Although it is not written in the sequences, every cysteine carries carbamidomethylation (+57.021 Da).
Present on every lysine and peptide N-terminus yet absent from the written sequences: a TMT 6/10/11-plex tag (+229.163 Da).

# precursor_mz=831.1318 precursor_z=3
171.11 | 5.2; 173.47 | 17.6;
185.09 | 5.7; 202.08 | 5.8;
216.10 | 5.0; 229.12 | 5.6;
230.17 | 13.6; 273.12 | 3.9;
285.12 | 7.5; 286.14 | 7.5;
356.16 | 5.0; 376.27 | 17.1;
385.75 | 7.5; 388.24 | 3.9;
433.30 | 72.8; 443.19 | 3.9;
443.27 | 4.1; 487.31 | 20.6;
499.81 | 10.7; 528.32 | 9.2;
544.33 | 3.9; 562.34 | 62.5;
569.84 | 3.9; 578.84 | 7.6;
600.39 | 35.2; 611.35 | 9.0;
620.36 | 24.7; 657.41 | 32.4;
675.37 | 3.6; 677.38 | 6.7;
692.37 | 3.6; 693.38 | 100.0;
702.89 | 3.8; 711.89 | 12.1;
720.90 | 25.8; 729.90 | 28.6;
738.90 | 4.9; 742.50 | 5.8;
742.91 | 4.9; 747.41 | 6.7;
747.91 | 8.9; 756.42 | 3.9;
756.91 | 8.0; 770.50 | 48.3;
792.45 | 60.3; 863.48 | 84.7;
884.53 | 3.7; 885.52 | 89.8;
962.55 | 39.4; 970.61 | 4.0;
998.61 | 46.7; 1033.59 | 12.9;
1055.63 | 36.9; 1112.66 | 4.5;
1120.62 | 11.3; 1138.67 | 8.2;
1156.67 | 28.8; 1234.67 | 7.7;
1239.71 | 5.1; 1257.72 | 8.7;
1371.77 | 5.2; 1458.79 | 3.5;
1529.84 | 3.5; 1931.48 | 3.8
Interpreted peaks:
mz,ion
171.11,int IG
202.08,int NS
216.10,int TN
229.12,int ID
230.17,intact tag
273.12,int NSA
286.14,int GID
376.27,y1
388.24,b2
433.30,y2
487.31,b3
544.33,y3-H2O
562.34,y3
600.39,b4
657.41,b5
675.37,y4-H2O
693.38,y4
742.50,a6
770.50,b6
792.45,y5
863.48,y6
885.52,b7
962.55,y7
970.61,a8
998.61,b8
1033.59,y8
1055.63,b9
1120.62,y9
1138.67,b10-H2O
1156.67,b10
1234.67,y10
1239.71,b11-H2O
1257.72,b11
1371.77,b12
1458.79,b13
1529.84,b14
First choice: GTVIGIDLGTTNSAVAVMEGK, 99%
Error: -1.3 ppm | Share of listed intensity explained: 79% | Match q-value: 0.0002 | Organism: Chaetomium thermophilum | Precursor neutral mass: 2490.374 Da

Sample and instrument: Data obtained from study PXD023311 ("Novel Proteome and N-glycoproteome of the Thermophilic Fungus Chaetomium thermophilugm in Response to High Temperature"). Organism of origin: Thermochaetoides thermophila. Recorded for this sample: strain: CGMCC 3.17990; material: mycelium; medium: CCM medium; time: 3 days growth; temperature: 30, 50 and 55 °C mixed in one TMT set; fraction: 9. Cleaved with trypsin. Acquisition: HCD on Q Exactive Plus.